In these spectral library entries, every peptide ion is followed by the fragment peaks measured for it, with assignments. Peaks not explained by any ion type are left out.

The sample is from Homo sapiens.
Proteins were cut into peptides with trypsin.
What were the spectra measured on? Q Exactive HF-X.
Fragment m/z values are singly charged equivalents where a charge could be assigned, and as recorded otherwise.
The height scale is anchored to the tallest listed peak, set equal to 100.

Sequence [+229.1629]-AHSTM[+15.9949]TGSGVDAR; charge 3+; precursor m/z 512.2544
• {110.071, 10.6} (immonium H)
• {112.087, 2.6} (immonium R-NH3)
• {145.061, 2.5} (internal GS)
• {157.098, 4.2} (internal GV)
• {158.093, 5.8} (y1-NH3)
• {175.119, 16.9} (y1)
• {219.637, 13.8} (b2++)
• {225.099, 2.3} (internal HS)
• {229.130, 4.0} (y2-NH3)
• {230.171, 9.1} (cleaved tag)
• {246.157, 100.0} (y2)
• {249.091, 1.6} (internal TM[+15.9949])
• {263.153, 7.3} (b3++)
• {301.208, 15.0} (b1)
• {313.677, 7.7} (b4++)
• {361.184, 5.4} (y3)
• {378.190, 6.6} (b5-H2O++)
• {410.272, 11.8} (a2)
• {438.267, 33.1} (b2)
• {507.289, 17.2} (b3-H2O)
• {517.274, 11.7} (y5)
• {525.298, 9.9} (b3)
• {529.249, 1.6} (b9-H2O++)
• {604.306, 11.8} (y6)
• {608.337, 44.4} (b4-H2O)
• {626.347, 5.8} (b4)
• {661.328, 32.8} (y7)
• {709.383, 2.7} (b5-CH4SO)
• {744.365, 1.9} (y8-H2O)
• {762.377, 21.3} (y8)
• {845.412, 8.0} (y9-CH4SO)
Confidence in the match: 99%

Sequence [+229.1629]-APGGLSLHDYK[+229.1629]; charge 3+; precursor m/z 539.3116
• {110.071, 100.0} (immonium H)
• {136.076, 25.5} (immonium Y)
• {201.123, 4.7} (internal LS)
• {230.170, 67.7} (cleaved tag)
• {253.094, 20.1} (internal HD)
• {273.212, 11.1} (a1)
• {301.207, 30.8} (b1)
• {376.276, 46.4} (y1)
• {512.303, 31.4} (b4)
• {597.393, 8.7} (a5)
• {625.387, 24.5} (b5)
• {654.367, 59.0} (y3)
• {684.425, 6.6} (a6)
• {694.409, 23.5} (b6-H2O)
• {712.419, 45.0} (b6)
• {791.425, 48.6} (y4)
• {797.509, 10.3} (a7)
• {807.494, 6.9} (b7-H2O)
• {825.504, 18.6} (b7)
Confidence in the match: 99%